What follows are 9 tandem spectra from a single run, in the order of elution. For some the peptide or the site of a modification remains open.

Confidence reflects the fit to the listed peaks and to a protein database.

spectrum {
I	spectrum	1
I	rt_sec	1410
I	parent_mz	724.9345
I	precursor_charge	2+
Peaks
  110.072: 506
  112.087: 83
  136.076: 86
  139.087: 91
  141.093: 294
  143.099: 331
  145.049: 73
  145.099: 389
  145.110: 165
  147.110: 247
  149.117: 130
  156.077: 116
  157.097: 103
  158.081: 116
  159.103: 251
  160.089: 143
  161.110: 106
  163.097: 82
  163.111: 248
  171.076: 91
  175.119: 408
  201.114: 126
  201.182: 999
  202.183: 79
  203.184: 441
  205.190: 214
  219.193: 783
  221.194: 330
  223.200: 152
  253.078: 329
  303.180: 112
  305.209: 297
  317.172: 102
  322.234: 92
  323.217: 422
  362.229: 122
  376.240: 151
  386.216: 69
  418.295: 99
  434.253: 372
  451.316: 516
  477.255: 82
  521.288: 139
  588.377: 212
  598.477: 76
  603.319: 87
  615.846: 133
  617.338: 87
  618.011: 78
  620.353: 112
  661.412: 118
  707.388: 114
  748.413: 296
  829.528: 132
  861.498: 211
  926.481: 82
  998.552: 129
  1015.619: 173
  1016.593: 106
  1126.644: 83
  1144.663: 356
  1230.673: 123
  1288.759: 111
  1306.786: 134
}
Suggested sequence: (itraq8)-ESVGAIHK(itraq8)
How sure: 0.99
Molecular formula: C50[13C]14H109N17[15N]2O18; Monoisotopic mass: 1447.8608 Da; Precursor mass error: -4.4 ppm; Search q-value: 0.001
Peak assignments: 110.072: imm H, 434.253: b1, 451.316: y1, 521.288: b2, 588.377: y2, 620.353: b3, 748.413: b5, 829.528: y5, 861.498: b6, 998.552: b7, 1015.619: y7

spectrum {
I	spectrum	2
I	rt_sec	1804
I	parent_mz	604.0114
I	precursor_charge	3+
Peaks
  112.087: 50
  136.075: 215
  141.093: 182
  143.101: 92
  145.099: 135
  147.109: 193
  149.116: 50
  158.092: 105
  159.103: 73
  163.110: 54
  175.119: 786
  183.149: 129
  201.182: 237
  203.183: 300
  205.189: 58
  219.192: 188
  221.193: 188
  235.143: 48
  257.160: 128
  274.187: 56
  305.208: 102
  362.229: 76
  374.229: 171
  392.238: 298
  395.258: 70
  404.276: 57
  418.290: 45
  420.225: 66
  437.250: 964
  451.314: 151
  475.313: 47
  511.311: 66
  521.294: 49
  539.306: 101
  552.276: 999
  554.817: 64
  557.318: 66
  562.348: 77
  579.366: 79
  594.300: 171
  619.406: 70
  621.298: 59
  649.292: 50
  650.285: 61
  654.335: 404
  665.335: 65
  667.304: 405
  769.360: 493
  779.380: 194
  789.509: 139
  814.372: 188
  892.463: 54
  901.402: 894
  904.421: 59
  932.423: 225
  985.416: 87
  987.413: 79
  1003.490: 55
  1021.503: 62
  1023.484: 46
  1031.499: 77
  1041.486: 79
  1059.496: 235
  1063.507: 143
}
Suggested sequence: (itraq8)-GSTDNLEPIQK(itraq8)
How sure: 0.90
Molecular formula: C64[13C]14H132N20[15N]2O26; Monoisotopic mass: 1809.0094 Da; Precursor mass error: +1.7 ppm; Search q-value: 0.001
Peak assignments: 305.208: cleaved tag, 362.229: b1, 395.258: y4^2, 451.314: y1, 562.348: y2-NH3, 579.366: y2, 665.335: b4, 779.380: b5, 789.509: y4, 892.463: b6, 1003.490: b7-H2O, 1021.503: b7

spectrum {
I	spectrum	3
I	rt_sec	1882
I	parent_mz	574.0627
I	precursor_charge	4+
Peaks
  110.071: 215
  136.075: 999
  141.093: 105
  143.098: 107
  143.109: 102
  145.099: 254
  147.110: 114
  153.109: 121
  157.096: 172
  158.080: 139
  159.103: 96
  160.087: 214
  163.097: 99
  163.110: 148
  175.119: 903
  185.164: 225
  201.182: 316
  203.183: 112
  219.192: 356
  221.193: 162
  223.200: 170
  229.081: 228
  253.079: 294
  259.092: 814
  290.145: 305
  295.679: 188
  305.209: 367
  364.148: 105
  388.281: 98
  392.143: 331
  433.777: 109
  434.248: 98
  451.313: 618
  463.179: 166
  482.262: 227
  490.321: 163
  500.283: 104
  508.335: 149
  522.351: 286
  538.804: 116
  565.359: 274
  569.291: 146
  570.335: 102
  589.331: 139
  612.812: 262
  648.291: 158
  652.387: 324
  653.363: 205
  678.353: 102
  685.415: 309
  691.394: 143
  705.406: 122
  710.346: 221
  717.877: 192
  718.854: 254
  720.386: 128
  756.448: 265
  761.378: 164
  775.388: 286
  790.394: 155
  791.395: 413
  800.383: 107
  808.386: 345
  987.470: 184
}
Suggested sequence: (itraq8)-EK(itraq8)LC(cam)MDDDINK(itraq8)
How sure: 0.90
Molecular formula: C76[13C]21H165N24[15N]3O31S2; Monoisotopic mass: 2292.2222 Da; Precursor mass error: -0.2 ppm; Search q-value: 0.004
Peak assignments: 305.209: cleaved tag, 433.777: b2^2, 434.248: b1, 451.313: y1, 490.321: b3^2, 565.359: y2, 570.335: b4^2, 808.386: b8^2

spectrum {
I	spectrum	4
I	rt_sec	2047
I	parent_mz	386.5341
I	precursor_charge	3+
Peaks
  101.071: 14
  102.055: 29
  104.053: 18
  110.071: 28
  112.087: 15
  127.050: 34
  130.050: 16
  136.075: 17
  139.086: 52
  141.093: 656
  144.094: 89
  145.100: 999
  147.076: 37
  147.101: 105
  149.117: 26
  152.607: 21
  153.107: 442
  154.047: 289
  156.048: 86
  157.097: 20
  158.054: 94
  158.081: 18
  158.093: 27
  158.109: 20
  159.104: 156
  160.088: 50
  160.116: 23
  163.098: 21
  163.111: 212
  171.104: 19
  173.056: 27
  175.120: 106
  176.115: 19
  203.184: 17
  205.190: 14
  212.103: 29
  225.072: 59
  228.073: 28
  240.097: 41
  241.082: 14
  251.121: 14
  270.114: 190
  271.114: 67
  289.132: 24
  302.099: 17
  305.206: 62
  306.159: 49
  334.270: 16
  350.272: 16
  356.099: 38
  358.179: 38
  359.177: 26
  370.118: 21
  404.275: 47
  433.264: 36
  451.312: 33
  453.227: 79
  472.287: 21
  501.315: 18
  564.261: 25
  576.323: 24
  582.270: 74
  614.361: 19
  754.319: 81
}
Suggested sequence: (itraq8)-VGDEFMR
How sure: 0.90
Molecular formula: C43[13C]7H80N13[15N]O15S; Monoisotopic mass: 1156.5853 Da; Precursor mass error: -4.2 ppm; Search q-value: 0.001
Peak assignments: 102.055: imm E, 104.053: imm M, 112.087: imm R-NH3, 158.093: y1-NH3, 175.120: y1, 289.132: y2-NH3, 306.159: y2, 404.275: b1, 453.227: y3, 564.261: y4-H2O, 576.323: b3, 582.270: y4, 754.319: y6

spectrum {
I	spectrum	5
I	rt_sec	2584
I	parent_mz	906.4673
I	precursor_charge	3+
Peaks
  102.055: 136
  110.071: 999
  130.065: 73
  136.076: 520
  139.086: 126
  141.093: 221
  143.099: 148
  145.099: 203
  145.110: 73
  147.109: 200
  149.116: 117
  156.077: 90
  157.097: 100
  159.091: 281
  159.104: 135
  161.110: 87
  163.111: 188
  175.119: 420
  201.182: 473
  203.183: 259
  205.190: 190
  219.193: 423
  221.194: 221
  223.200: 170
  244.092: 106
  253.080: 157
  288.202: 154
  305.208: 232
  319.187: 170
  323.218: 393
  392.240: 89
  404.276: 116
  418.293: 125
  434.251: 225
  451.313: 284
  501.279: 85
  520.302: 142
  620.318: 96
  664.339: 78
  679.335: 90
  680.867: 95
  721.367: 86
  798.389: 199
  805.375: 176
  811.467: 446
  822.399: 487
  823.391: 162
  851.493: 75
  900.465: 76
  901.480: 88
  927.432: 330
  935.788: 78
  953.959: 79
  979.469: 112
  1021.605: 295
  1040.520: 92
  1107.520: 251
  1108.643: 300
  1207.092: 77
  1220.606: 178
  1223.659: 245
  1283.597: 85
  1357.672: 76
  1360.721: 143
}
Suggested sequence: (itraq8)-EGETWAELHHDSPLPPSLLER
How sure: 0.99
Molecular formula: C114[13C]7H185N32[15N]O38; Monoisotopic mass: 2716.3763 Da; Precursor mass error: +1.4 ppm; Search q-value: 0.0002
Peak assignments: 102.055: imm E, 110.071: imm H, 159.091: imm W, 175.119: y1, 434.251: b1, 620.318: b3, 679.335: b9^2, 680.867: y12^2, 721.367: b4, 805.375: b11^2, 811.467: y7, 900.465: precursor-H2O^3, 953.959: b14^2, 1021.605: y9, 1040.520: y18-H2O^2, 1107.520: b7, 1108.643: y10, 1220.606: b8, 1223.659: y11, 1357.672: b9, 1360.721: y12

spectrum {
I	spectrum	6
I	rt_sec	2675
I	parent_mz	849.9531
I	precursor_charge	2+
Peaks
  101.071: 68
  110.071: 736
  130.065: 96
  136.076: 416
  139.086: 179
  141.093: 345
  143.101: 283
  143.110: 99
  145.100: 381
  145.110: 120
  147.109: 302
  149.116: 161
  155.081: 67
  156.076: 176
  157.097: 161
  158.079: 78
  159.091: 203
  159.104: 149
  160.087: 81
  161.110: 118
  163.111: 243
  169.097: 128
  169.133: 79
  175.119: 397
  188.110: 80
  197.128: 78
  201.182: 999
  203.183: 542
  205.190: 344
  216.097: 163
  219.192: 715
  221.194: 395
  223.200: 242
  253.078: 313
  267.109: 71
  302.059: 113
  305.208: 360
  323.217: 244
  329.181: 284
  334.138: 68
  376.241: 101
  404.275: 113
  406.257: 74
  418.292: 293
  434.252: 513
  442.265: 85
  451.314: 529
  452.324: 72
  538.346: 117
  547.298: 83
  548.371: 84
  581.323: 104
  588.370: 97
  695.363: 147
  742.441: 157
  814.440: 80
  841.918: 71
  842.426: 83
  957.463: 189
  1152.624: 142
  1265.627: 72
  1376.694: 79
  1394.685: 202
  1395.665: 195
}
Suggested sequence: (itraq8)-EFNFDGFSK(itraq8)
How sure: 0.90
Molecular formula: C65[13C]14H115N17[15N]2O22; Monoisotopic mass: 1697.8874 Da; Precursor mass error: +2.5 ppm; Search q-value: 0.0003
Peak assignments: 305.208: cleaved tag, 406.257: a1, 434.252: b1, 451.314: y1, 538.346: y2, 581.323: b2, 695.363: b3, 742.441: y4, 814.440: a4, 842.426: b4, 957.463: b5, 1265.627: y8

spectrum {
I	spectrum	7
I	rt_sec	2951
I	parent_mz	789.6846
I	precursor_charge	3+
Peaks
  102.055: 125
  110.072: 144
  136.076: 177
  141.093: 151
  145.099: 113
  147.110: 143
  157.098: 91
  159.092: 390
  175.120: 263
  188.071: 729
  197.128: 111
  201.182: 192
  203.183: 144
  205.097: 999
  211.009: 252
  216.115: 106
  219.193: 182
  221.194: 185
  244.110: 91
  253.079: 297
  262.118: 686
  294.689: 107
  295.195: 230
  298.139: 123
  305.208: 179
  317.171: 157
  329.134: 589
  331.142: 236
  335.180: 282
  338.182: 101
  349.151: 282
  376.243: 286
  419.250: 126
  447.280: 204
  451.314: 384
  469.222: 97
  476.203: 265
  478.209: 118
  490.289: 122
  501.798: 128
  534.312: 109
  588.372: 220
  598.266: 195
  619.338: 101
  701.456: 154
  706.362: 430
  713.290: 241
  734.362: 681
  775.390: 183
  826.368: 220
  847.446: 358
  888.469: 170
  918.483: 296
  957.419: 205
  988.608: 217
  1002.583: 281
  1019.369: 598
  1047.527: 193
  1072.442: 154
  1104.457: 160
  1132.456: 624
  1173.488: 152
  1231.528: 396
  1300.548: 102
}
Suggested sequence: (itraq8)-NAEDLAEM(ox)TDMLDEMYR
How sure: 0.99
Molecular formula: C90[13C]7H155N24[15N]O37S3; Monoisotopic mass: 2366.0383 Da; Precursor mass error: -2.7 ppm; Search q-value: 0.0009
Peak assignments: 102.055: imm E, 136.076: imm Y, 175.120: y1, 338.182: y2, 419.250: b1, 469.222: y3, 490.289: b2, 598.266: y4, 619.338: b3, 706.362: a4, 713.290: y5, 734.362: b4, 826.368: y6, 847.446: b5, 918.483: b6, 957.419: y7, 1047.527: b7, 1072.442: y8, 1173.488: y9

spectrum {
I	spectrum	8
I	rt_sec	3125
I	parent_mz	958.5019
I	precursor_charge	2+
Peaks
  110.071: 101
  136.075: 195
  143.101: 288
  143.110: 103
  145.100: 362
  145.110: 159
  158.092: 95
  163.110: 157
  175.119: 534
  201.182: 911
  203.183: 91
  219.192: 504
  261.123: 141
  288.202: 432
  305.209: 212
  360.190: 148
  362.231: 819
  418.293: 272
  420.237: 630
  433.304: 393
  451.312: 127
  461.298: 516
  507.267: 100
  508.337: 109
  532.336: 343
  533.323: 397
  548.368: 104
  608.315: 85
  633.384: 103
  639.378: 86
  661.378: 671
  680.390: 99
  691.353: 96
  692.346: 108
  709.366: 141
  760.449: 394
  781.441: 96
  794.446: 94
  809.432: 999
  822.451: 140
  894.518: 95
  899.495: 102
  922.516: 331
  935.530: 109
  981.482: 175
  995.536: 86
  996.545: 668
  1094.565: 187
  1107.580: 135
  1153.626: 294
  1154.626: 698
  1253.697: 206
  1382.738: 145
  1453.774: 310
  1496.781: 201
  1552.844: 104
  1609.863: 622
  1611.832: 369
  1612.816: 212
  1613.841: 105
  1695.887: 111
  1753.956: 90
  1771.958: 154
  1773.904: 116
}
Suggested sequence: (itraq8)-DSTTILGDYVLC(cam)VR
How sure: 0.99
Molecular formula: C76[13C]7H138N21[15N]O27S; Monoisotopic mass: 1915.0028 Da; Precursor mass error: -7.1 ppm; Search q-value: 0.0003
Peak assignments: 136.075: imm Y, 158.092: y1-NH3, 175.119: y1, 420.237: b1, 507.267: b2, 608.315: b3, 691.353: b4-H2O, 709.366: b4, 809.432: y6, 822.451: b5, 935.530: b6, 981.482: y8, 1094.565: y9, 1107.580: b8, 1496.781: y13

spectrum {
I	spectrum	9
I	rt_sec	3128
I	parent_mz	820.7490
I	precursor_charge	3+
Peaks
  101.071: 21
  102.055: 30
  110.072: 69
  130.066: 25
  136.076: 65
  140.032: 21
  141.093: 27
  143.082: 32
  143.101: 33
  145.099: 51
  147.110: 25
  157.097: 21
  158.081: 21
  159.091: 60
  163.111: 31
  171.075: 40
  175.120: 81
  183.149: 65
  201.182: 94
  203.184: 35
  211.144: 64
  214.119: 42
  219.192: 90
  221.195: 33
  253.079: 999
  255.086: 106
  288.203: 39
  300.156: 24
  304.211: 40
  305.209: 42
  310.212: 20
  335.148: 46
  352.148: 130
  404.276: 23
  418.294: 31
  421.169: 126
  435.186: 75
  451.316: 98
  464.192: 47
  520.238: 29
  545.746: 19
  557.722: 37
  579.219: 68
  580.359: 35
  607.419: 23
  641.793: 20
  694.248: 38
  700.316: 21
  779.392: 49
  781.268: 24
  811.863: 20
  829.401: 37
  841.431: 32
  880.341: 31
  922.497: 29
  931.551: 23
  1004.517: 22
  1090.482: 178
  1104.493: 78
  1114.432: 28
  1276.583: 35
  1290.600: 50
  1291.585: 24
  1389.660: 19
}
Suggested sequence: (itraq8)-MEVDPDDWAEVFDK(itraq8)R
How sure: 0.60
Peak assignments: 102.055: imm E, 159.091: imm W, 175.120: y1, 304.211: y2^2, 607.419: y2, 779.392: b4, 841.431: y11^2

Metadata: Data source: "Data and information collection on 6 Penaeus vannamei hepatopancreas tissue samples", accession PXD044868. The sample was prepared from Penaeus vannamei. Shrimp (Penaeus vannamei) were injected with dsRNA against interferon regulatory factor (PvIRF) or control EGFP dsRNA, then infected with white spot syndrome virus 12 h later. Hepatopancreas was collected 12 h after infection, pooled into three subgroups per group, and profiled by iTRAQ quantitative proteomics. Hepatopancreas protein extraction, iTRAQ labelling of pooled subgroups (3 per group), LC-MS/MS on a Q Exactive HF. The sample: material: hepatopancreas; treatment: white spot syndrome virus infection; time: 12 h post infection. The peptides come from proteins digested with trypsin. The instrument used was Q Exactive HF.